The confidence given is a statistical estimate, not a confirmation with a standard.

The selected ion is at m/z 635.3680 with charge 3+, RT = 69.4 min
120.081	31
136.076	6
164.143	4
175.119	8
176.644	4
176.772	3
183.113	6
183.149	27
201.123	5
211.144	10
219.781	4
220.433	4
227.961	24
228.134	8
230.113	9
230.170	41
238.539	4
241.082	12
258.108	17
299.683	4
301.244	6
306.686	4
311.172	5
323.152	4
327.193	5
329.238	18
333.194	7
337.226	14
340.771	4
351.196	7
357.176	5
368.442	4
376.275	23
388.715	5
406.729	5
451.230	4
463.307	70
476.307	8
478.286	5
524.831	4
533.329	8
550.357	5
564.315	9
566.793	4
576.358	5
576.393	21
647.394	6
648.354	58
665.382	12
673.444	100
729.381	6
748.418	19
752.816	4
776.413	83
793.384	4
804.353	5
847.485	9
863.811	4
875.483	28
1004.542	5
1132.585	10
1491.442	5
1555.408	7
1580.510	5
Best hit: [TMT6plex]-VFGDQVQEVPISK[TMT6plex] [0.99]
PTMs: a TMT 6/10/11-plex tag on the N-terminus and a TMT 6/10/11-plex tag on K13
Molecular formula: C81[13C]8H144N18[15N]2O25
Theoretical neutral mass: 1903.0821 Da
Cleavages seen: 11 of 12
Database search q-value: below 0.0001
Species: Drosophila melanogaster
Measured neutral mass: 1903.082 Da
Order taken from the database: Q7-E8
Assigned peaks:
673.444 y4
776.413 b5
463.307 y2
648.354 b4
230.170 tag ion
120.081 imm F
875.483 b6
183.149 PI-CO internal
376.275 y1
576.393 y3
748.418 a5
329.238 b1
258.108 QE internal
337.226 y4++
1132.585 b8
211.144 PI internal
847.485 a6
230.113 QE-CO internal
533.329 b3
228.134 QV internal
476.307 b2
183.113 IS-H2O internal
301.244 a1
357.176 VQE internal
201.123 IS internal

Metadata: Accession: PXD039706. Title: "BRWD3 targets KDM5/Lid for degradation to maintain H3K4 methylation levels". Sampled organism(s): Drosophila melanogaster. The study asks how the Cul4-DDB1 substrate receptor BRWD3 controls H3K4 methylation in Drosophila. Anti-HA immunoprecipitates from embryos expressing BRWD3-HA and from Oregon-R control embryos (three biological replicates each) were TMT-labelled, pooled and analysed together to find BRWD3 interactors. Experimental condition: material: embryos; time: 18-24 h after egg laying; extract: anti-HA immunoprecipitation; mixed conditions: BRWD3-HA IP and Oregon-R control IP, 3 replicates each. Digestion protease: trypsin. Fragmentation by HCD; spectra measured on Orbitrap Fusion.